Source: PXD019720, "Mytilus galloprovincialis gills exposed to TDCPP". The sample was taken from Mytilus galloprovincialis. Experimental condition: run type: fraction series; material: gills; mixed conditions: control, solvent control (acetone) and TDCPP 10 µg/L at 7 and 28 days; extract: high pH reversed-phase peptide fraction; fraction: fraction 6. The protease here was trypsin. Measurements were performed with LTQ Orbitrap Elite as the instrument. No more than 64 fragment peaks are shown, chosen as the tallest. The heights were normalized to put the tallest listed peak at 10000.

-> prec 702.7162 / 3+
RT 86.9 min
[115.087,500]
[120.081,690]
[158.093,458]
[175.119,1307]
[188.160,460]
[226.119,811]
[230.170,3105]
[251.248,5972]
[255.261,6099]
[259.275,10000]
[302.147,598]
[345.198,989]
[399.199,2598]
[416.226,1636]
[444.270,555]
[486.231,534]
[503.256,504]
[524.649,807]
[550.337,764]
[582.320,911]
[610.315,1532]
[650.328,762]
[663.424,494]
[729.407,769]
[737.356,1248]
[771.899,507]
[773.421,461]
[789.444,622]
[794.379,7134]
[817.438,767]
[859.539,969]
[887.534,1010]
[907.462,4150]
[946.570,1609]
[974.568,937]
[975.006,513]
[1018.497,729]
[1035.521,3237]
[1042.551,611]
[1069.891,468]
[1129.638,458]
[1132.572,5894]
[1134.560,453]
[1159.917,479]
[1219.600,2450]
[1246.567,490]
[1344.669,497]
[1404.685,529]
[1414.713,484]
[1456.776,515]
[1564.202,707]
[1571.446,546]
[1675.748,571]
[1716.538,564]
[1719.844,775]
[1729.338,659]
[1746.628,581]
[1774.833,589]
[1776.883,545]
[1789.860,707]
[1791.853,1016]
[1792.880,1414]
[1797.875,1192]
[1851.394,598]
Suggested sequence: [TMT6plex]-DK[TMT6plex]GQSPQLGSFSPGSR
Confidence: 0.99
Mods: a TMT 6/10/11-plex tag on the N-terminus and a TMT 6/10/11-plex tag on K2
Elemental formula: C85[13C]8H150N24[15N]2O29
Calculated monoisotopic mass: 2105.1271 Da
Error: -0.2 ppm
Bonds covered: 12 of 15
Protein: PH domain-containing protein (MGAL_10B044939, A0A8B6BYC6)
Location: 348-363
Taxon: Mytilus galloprovincialis
Observed mass: 2105.127 Da
Ions assigned: 120.081 (imm(F)), 158.093 (y1-NH3), 175.119 (y1), 226.119 (internal PQ), 230.170 (cleaved tag), 302.147 (y3-NH3), 345.198 (b1), 399.199 (y4-NH3), 416.226 (y4), 444.270 (b4^2), 486.231 (y5-NH3), 503.256 (y5), 650.328 (y6), 737.356 (y7), 794.379 (y8), 859.539 (a4), 887.534 (b4), 907.462 (y9), 946.570 (a5), 974.568 (b5), 1018.497 (y10-NH3), 1035.521 (y10), 1132.572 (y11), 1219.600 (y12), 1404.685 (y14)